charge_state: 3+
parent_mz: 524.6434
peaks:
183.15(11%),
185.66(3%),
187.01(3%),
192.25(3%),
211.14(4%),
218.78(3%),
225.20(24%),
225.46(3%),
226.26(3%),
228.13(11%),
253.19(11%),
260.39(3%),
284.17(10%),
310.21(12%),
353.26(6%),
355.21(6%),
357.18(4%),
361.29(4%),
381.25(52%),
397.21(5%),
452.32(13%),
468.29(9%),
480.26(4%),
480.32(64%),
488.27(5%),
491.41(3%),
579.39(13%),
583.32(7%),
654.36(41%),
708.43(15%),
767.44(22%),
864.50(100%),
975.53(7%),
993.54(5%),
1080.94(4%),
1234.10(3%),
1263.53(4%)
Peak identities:
183.15	int. PL-CO
211.14	int. PL
225.20	a2
228.13	int. GAV
253.19	b2
284.17	y2
310.21	b3
353.26	a4
355.21	y3
381.25	b4
397.21	int. PLAD
452.32	a5
468.29	y4
480.32	b5
488.27	y9-H2O^2
579.39	b6
583.32	y5
654.36	y6
708.43	b7
767.44	y7
864.50	y8
975.53	y9-H2O
993.54	y9
Possible peptides: {"[+26.0157]-LLGAVVEPLADIAHK": "fairly high, 90%"}
Mods: an acetaldehyde adduct on the N-terminus | Precursor error: +0.1 ppm | Cleavages seen: 12 of 14 | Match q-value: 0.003 | Measured neutral mass: 1570.908 Da

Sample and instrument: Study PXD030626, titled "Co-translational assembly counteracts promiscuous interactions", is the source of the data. The sample was obtained from Saccharomyces cerevisiae. The sample: material: affinity pull-down eluate. Protease used: trypsin. Acquisition instrument: Orbitrap Fusion Lumos. The peak lists were processed by MaxQuant, which moves fragments of known charge to their 1+ m/z.